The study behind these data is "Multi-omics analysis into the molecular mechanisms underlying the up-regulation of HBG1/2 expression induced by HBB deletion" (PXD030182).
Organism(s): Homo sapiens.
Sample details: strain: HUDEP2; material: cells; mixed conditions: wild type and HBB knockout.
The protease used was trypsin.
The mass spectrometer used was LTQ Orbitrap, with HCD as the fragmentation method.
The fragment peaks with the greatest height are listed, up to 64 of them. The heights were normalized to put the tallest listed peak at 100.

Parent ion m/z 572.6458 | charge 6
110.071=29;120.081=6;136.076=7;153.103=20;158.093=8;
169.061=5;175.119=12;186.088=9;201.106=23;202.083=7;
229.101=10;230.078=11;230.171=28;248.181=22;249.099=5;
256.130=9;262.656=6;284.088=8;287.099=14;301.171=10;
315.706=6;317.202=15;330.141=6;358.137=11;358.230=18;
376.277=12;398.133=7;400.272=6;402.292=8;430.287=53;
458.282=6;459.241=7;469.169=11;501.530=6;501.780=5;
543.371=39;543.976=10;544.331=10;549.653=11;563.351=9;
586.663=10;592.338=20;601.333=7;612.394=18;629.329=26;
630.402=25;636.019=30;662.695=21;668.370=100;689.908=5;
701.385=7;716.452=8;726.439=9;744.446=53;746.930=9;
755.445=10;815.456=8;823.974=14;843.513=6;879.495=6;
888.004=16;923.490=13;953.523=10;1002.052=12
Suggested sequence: [TMT6plex]-SLLSNVEGDNAVPMQHNNRPTQPLK[TMT6plex]GR
Posterior probability: 99%
Not ruled out: nothing close
Mods: a TMT 6/10/11-plex tag on the N-terminus and a TMT 6/10/11-plex tag on K25 | Mass error: +0.2 ppm | Share of listed intensity explained: 70% | Bonds covered: 14 of 26 | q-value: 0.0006 | Protein: Carbonic anhydrase 1 (CA1, P00915) | Measured neutral mass: 3429.831 Da | Order not shown by the fragments: E7-V12, N17-R19, P20-Q22, P23-G26
Annotated peaks: y15 3+ = 668.37; b2 = 430.29; b5 = 744.45; b3 = 543.37; y14 3+ = 636.02; H immonium = 110.07; whole tag = 230.17; b4 = 630.40; internal PM-CO = 201.11; y13 3+ = 592.34; b4-H2O = 612.39; y13 2+ = 888.00; b1 = 317.20; internal GDN = 287.10; y12 2+ = 823.97; y15 2+ = 1002.05; y1 = 175.12; internal GDNA = 358.14; internal DN = 230.08; y12 3+ = 549.65; internal PM = 229.10; y14 2+ = 953.52; y11 2+ = 755.45; y8 2+ = 563.35; internal NA = 186.09; b5-H2O = 726.44; y11-NH3 2+ = 746.93; a2 = 402.29; y1-NH3 = 158.09; y12-NH3 2+ = 815.46; a5 = 716.45; internal SN = 202.08; b6 = 843.51; y13-NH3 2+ = 879.50; y5 2+ = 400.27; y10-NH3 2+ = 689.91